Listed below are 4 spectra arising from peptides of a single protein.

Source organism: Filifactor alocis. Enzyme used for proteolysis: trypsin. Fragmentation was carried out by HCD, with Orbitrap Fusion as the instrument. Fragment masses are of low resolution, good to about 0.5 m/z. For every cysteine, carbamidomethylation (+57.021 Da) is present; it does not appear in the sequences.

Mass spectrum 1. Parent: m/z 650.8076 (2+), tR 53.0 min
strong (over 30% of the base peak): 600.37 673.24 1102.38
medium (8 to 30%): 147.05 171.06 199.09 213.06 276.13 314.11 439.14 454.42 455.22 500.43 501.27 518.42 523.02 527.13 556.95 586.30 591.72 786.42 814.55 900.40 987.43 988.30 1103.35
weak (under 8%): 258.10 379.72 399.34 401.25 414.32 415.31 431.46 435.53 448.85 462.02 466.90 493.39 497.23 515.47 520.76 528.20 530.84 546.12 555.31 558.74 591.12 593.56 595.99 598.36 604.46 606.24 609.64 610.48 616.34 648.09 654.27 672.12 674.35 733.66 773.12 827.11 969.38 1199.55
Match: TPDSNISFYEK
Match confidence: very high
Fragment ions: y1 (147.05); a2 (171.06); b2 (199.09); y2-H2O (258.10); y2 (276.13); b3 (314.11); b4 (401.25); y3 (439.14); b5-H2O (497.23); y4 (586.30); y10++ (600.37); y5 (673.24); y5 iso1 (674.35); y6 (786.42); y7 (900.40); y8-H2O (969.38); y8 (987.43); y8 iso1 (988.30); y9 (1102.38); y9 iso1 (1103.35); y10 (1199.55)

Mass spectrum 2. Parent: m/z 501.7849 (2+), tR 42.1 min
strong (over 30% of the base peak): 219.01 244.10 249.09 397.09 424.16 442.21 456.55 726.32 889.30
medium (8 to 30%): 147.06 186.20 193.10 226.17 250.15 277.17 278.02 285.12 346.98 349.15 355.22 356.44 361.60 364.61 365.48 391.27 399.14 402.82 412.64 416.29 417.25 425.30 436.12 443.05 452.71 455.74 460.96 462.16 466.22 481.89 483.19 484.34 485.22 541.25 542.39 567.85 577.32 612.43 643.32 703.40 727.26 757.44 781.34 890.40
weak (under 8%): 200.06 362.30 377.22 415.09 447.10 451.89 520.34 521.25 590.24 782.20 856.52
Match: IYNAVPTPK
Match confidence: very high
Fragment ions: y1 (147.06); y2-H2O (226.17); y2 (244.10); a2 (249.09); b2 (277.17); b3 (391.27); y4 (442.21); y4 iso1 (443.05); b4 (462.16); y5 (541.25); y5 iso1 (542.39); y6 (612.43); y7 (726.32); y7 iso1 (727.26); b8 (856.52); y8 (889.30); y8 iso1 (890.40)

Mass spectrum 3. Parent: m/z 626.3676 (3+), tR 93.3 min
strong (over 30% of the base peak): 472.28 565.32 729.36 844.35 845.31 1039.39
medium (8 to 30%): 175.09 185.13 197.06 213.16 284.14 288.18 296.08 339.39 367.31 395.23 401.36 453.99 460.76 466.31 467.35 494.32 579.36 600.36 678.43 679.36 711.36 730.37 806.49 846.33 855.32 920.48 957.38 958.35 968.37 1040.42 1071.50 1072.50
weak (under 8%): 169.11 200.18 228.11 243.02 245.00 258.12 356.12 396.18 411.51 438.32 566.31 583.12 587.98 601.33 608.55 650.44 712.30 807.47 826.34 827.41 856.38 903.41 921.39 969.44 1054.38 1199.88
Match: VPVVVALQNLDEQALIR
Match confidence: very high
Fragment ions: a2 (169.11); y1 (175.09); b2 (197.06); y2 (288.18); b3 (296.08); b4 (395.23); b4 iso1 (396.18); y3 (401.36); b9++ (460.76); a5 (466.31); y4 (472.28); b5 (494.32); b6 (565.32); b6 iso1 (566.31); y5 (600.36); y5 iso1 (601.33); a7 (650.44); b7 (678.43); b7 iso1 (679.36); y6-H2O (711.36); y6-H2O iso1 (712.30); y6 (729.36); y6 iso1 (730.37); b8 (806.49); b8 iso1 (807.47); y7-H2O (826.34); y7 (844.35); y7 iso1 (845.31); b9 (920.48); b9 iso1 (921.39); y8 (957.38); y8 iso1 (958.35); y9 (1071.50); y9 iso1 (1072.50)

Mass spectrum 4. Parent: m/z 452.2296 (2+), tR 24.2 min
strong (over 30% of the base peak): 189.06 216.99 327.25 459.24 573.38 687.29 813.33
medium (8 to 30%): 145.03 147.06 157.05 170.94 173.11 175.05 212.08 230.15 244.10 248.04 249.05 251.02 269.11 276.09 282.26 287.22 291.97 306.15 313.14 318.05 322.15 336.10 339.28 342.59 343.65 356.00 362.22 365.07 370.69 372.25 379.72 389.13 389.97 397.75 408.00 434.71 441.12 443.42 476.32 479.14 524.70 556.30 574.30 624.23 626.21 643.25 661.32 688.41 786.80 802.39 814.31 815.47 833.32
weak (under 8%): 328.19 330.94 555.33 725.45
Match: TDNPSLTR
Match confidence: very high
Fragment ions: y1-H2O (157.05); y1 (175.05); a2 (189.06); b2 (216.99); y2 (276.09); y5++ (287.22); b3-H2O (313.14); b3 (330.94); y3 (389.13); precursor-H2O++ (443.42); y4 (476.32); y5-H2O (555.33); y5 (573.38); y5 iso1 (574.30); y6 (687.29); y6 iso1 (688.41); y7 (802.39)

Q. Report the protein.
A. ATP-dependent Clp protease ATP-binding subunit ClpX (clpX, D6GU58).

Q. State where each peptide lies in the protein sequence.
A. IYNAVPTPK (95-103), TDNPSLTR (193-200), TPDSNISFYEK (277-287), VPVVVALQNLDEQALIR (306-322).

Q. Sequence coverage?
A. 45 of 424 residues; coverage 11%.